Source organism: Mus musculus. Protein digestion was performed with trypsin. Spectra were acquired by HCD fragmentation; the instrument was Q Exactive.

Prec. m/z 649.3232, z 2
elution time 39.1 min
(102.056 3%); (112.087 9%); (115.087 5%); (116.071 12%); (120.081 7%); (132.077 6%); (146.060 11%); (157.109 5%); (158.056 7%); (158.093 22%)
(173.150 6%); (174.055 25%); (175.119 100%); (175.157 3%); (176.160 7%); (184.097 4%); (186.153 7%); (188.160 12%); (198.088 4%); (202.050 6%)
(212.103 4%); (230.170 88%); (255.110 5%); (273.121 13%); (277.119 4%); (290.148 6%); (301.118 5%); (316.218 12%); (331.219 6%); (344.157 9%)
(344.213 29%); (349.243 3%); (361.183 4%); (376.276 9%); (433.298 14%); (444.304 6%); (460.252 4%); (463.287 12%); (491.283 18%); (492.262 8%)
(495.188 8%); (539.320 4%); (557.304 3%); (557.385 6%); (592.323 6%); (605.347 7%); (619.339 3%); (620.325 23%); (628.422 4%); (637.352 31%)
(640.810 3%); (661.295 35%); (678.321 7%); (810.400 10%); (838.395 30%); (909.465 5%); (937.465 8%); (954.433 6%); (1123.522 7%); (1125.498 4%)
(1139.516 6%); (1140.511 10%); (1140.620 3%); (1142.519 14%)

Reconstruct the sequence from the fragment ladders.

Precursor record: m/z 649.3232 | charge 2+ | neutral mass 1296.632 Da.

y series (read from the C-terminus; start 19.018, water plus a proton):
y1 175.119: +156.101 = R
y2 290.148: +115.029 = D
y3 361.183: +71.035 = A
y4 460.252: +99.069 = V
y ion 678.321: +218.069 = a gap that fits A + M(+15.99), or M + S (order open)
y ion 954.433: +276.112 = a gap that fits E + F (order open)
Delta (MH+ - last y): 343.21 = N with the terminal +229.16

From a start of one proton (1.007), the b ions read from the N-terminal end:
b1 344.213: +343.206 = N with the terminal +229.16
b2 491.283: +147.070 = F
b3 620.325: +129.042 = E
b ion 838.395: +218.070 = a gap that fits A + M(+15.99), or M + S (order open)
b ion 937.465: +99.070 = V
b ion 1123.522: +186.057 = a gap that fits A + D, or E + G (order open)
Last b ion to whole peptide (MH+, less water): 156.11 = R

Combined: [TMT6plex]-NFE[218.070]VADR. These steps give only the mass of each gap.

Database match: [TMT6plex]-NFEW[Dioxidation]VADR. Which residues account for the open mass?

Gap 218.070 -> W[Dioxidation] (218.069)
Peptide mass: 1296.630 Da (calculated).

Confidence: 90%
Fragment annotation: 175.119 y1, 290.148 y2, 361.183 y3, 460.252 y4, 678.321 y5, 954.433 y7, 344.213 b1, 491.283 b2, 620.325 b3, 838.395 b4, 937.465 b5, 1123.522 b7, 157.109 y1-H2O, 158.093 y1-NH3, 273.121 y2-NH3, 344.157 y3-NH3, 661.295 y5-NH3, 316.218 a1, 463.287 a2, 810.400 a4, 909.465 a5, 640.810 parent-NH3 2+, 277.119 internal FE, 495.188 internal FEW[Dioxidation], 102.056 imm. E, 112.087 imm. R-NH3, 120.081 imm. F, 230.170 cleaved tag